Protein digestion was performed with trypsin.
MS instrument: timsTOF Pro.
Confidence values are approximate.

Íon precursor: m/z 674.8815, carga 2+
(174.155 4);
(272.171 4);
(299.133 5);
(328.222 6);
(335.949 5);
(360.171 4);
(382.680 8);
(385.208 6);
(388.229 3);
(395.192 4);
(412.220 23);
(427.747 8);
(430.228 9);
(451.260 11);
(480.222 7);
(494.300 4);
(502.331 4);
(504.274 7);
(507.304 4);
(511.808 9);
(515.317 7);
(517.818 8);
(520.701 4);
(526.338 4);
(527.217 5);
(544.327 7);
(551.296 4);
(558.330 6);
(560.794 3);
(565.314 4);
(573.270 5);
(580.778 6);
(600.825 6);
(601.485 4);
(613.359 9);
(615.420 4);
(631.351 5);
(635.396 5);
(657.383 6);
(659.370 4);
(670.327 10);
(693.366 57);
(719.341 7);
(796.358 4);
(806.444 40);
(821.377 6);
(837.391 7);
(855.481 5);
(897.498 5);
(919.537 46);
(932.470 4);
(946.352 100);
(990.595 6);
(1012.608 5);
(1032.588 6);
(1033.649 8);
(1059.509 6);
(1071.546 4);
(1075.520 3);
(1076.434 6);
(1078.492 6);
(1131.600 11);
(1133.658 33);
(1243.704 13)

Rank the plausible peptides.
SQTILIQNIYR, probability 99%

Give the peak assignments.
299.133 is b3-H2O+, 328.222 is int. TIL, 412.220 is b4-H2O+, 430.228 is b4+, 451.260 is y3+, 558.330 is y9-H2O++, 565.314 is y4+, 693.366 is y5+, 806.444 is y6+, 919.537 is y7+, 1133.658 is y9+, 1243.704 is y10-H2O+

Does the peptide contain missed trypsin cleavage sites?
No missed cleavages.

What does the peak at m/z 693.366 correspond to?
You are looking at y5+ at m/z 693.366, which corresponds to the last 5 residues (QNIYR), charge 1+.

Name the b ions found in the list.
b4.

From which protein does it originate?
Isoform 2 of Splicing factor U2AF 35 kDa subunit (U2AF1, Q01081-2, Homo sapiens), residues 43 to 53 (other genes whose proteins hold it: 1).